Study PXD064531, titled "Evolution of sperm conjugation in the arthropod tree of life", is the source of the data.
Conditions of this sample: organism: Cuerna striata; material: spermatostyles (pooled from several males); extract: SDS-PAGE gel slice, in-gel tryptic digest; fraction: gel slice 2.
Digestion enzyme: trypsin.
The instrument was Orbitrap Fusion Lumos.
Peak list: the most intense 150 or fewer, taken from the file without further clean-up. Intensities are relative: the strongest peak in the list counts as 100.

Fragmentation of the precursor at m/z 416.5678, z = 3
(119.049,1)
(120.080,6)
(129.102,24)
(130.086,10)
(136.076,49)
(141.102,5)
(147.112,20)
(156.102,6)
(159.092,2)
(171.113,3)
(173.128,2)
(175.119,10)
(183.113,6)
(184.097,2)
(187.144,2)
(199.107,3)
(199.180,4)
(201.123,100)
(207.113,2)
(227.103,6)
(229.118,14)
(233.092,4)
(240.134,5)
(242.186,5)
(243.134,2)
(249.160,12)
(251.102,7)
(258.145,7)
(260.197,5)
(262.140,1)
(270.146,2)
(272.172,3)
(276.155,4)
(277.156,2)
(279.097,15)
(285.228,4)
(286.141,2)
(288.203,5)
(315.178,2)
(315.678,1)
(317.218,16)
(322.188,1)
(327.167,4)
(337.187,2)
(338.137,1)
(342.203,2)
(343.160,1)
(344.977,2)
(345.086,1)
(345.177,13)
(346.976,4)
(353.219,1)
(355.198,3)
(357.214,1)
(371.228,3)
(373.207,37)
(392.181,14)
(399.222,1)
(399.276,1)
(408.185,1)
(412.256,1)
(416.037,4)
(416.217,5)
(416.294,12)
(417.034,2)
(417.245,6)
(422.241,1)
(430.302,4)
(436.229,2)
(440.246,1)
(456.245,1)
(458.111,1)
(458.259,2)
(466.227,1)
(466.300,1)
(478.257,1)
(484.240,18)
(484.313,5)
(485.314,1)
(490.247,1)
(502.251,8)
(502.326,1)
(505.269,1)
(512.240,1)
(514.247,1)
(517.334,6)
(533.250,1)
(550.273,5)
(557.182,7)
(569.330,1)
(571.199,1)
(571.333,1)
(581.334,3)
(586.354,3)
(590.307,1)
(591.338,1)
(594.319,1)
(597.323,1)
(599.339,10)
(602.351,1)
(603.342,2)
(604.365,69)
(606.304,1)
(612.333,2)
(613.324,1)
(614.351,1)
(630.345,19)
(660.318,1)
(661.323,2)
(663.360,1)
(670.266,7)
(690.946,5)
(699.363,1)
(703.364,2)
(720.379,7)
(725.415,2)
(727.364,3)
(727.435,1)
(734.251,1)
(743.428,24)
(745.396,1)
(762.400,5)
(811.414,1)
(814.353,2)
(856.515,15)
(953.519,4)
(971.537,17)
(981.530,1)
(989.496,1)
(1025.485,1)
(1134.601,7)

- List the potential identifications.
  LYDLLKEPEK (prob. 99%)

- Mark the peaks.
  147.112 = y1 +K | 276.155 = y2 +E | 373.207 = y3 +P | 502.251 = y4 +E | 630.345 = y5 +K | 743.428 = y6 +L | 856.515 = y7 +L | 971.537 = y8 +D | 1134.601 = y9 +Y | 392.181 = b3 +LYD | 505.269 = b4 +L | 129.102 = y1-H2O | 130.086 = y1-NH3 | 258.145 = y2-H2O | 355.198 = y3-H2O | 484.240 = y4-H2O | 612.333 = y5-H2O | 613.324 = y5-NH3 | 725.415 = y6-H2O | 478.257 = b8-NH3++ | 249.160 = a2 | 342.203 = int. DLL | 353.219 = int. LKE-H2O | 371.228 = int. LKE | 484.313 = int. LLKE | 136.076 = immonium Y | 485.314 = int. LLKE isotope
Another precursor seems to contribute: IGINGFGR, 2+, precursor 417.24. Ions: 171.113 = b2 | 175.119 = y1 | 436.229 = y4 | 550.273 = y5 | 663.360 = y6 | 720.379 = y7